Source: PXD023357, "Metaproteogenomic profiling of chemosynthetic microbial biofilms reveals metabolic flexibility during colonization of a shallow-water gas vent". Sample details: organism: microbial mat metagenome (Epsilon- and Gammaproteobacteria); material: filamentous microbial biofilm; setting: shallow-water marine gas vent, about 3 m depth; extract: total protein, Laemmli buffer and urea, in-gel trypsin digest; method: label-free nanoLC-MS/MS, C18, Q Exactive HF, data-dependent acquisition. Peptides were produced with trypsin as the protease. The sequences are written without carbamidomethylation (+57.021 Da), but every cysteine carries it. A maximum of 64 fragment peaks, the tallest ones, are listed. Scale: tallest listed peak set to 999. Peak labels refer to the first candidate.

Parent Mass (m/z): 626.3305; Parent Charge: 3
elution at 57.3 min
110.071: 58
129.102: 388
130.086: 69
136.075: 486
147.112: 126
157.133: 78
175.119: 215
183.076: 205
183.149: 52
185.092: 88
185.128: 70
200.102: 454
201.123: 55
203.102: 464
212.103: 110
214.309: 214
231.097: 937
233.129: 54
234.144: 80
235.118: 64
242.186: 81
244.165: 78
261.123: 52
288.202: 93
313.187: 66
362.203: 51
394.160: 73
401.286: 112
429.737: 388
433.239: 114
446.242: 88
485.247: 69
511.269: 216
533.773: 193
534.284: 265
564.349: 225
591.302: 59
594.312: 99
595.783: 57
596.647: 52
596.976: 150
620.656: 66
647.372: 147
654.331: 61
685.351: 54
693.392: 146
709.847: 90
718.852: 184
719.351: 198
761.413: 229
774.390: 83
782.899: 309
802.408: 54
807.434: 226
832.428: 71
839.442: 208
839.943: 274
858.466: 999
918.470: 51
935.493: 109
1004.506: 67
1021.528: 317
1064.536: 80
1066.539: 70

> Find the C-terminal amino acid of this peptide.
It is arginine (R).

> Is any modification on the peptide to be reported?
No, none.

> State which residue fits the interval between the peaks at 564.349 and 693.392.
Between the peaks lies a gap of 129.043, matching glutamate (E), for which the residue mass is 129.043.

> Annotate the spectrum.
175.119,y1
288.202,y2
401.286,y3
564.349,y4
693.392,y5
807.434,y6
935.493,y7
1064.536,y8
654.331,y10^2+
718.852,y11^2+
782.899,y12^2+
839.442,y13^2+
200.102,b2
313.187,b3
685.351,b6
918.470,y7-17
709.847,y11-18^2+
774.390,y12-17^2+
183.076,b2-17
620.656,precursor-17^3+
136.075,Y immonium
719.351,y11^2+ isotope
839.943,y13^2+ isotope

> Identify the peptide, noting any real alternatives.
AQLKEDKEQNEYLLR (99%)

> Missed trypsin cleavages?
Missed sites: 2, after K4 and K7.

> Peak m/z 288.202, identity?
The annotation at m/z 288.202 is y2, which stands for the last 2 residues (LR), charge 1+.